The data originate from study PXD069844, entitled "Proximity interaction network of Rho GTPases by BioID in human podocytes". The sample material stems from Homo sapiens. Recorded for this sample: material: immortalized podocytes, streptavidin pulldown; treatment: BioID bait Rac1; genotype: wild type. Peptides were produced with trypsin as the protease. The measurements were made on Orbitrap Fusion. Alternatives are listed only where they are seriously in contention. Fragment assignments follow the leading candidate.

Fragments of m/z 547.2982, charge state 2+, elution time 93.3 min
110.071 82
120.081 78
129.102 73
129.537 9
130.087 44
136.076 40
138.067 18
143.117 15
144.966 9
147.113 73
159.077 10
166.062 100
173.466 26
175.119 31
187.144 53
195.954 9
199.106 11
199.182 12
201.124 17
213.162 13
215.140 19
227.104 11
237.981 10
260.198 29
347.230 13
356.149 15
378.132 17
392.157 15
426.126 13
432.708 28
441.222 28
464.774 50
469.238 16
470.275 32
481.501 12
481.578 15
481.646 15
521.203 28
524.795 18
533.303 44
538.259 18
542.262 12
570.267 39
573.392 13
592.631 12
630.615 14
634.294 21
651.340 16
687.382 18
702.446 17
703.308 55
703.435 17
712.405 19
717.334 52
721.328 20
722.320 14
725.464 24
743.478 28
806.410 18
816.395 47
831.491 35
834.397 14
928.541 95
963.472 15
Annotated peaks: 147.113 (y1 +K), 260.198 (y2 +L), 573.392 (y5 +LSL), 702.446 (y6 +E), 831.491 (y7 +E), 928.541 (y8 +P), 464.774 (y8 2+), 166.062 (b1 +[Formyl]-H), 392.157 (b3 +PE), 521.203 (b4 +E), 634.294 (b5 +L), 721.328 (b6 +S), 834.397 (b7 +L), 129.102 (y1-H2O), 130.087 (y1-NH3), 703.308 (b6-H2O), 816.395 (b7-H2O), 138.067 (a1), 806.410 (a7), 201.124 (int LS), 227.104 (int PE), 356.149 (int PEE), 110.071 (immonium H)
Call: [Formyl]-HPEELSLLK (very likely, 90%)
Mods: formylation on the N-terminus
Chemical formula: C49H80N12O16
Precursor mass error: +0.3 ppm
Bonds covered: 8 of 8
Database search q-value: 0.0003
Source protein: Fermitin family homolog 2 (FERMT2, Q96AC1)
Location: 134-142
Precursor neutral mass: 1092.582 Da
Stretches of unproven order: none